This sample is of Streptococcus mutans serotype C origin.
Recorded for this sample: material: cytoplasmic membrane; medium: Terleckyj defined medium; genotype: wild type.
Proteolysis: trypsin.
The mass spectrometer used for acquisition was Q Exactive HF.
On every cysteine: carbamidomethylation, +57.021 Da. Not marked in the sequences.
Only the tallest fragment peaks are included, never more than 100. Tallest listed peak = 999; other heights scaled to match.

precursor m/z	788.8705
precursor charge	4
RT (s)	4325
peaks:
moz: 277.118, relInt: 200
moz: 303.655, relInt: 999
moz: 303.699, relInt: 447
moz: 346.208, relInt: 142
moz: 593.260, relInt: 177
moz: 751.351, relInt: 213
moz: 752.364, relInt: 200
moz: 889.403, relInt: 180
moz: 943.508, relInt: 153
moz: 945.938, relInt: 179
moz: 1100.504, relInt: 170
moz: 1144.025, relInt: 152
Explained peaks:
346.208	y3
751.351	y6
Likeliest peptide: DFKRPQASQTDSHDYLYYSVFEEAQK (prob. 0.60)
Measured neutral mass: 3151.453 Da